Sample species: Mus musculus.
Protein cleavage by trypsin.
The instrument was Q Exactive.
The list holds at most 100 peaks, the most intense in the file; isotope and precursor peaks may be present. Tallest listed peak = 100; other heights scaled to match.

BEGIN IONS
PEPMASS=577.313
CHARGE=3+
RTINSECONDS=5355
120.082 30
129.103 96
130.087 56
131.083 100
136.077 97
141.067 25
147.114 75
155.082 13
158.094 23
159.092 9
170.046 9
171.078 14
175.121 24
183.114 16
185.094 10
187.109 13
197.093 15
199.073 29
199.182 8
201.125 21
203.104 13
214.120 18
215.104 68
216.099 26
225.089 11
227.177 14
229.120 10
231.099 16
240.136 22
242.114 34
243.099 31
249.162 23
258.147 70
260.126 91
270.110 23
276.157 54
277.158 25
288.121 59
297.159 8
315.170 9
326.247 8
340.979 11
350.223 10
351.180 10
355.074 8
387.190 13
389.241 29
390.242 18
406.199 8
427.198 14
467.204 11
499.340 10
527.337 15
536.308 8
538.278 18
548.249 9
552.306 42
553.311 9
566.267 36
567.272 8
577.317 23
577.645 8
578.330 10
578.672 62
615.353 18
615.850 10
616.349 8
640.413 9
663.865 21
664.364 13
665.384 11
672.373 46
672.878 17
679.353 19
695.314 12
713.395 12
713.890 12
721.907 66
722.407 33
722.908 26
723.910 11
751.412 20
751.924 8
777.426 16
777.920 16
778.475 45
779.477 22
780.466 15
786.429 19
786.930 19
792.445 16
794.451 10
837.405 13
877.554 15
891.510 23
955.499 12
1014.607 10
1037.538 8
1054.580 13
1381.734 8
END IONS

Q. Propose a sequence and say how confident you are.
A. [+57.0215]-TEVNTNHVLIYIEK, probability 0.85; alternatively something else, probability 0.15

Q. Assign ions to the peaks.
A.
129.103 y1-H2O
130.087 y1-NH3
131.083 a1
136.077 immonium Y
147.114 y1
199.182 internal LI-CO
201.125 internal EV-CO
214.120 internal VN
216.099 internal NT
227.177 internal LI
229.120 internal EV
249.162 internal IY-CO
258.147 y2-H2O
260.126 a2
270.110 b2-H2O
276.157 y2
277.158 internal IY
288.121 b2
297.159 internal VNT-H2O
315.170 internal VNT
326.247 internal VLI
350.223 internal HVL
351.180 internal NHV
387.190 b3
389.241 y3
390.242 internal LIY
406.199 internal YIE
427.198 b7^2
467.204 internal NTNH
552.306 y4
553.311 y4 isotope
615.353 y10^2
615.850 y10^2 isotope
616.349 y10^2 2nd isotope
663.865 y11-NH3^2
664.364 y11-NH3^2 isotope
665.384 y5
672.373 y11^2
672.878 y11^2 isotope
713.395 y12-NH3^2
721.907 y12^2
722.407 y12^2 isotope
722.908 y12^2 2nd isotope
777.426 y13-H2O^2
778.475 y6
779.477 y6 isotope
786.429 y13^2
786.930 y13^2 isotope
1014.607 y8

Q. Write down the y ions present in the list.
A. y1, y2, y3, y4, y5, y6, y8, y10, y11, y12 and y13.

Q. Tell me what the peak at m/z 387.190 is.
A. Peak m/z 387.190 -> b3: the first 3 residues (TEV), charge 1+.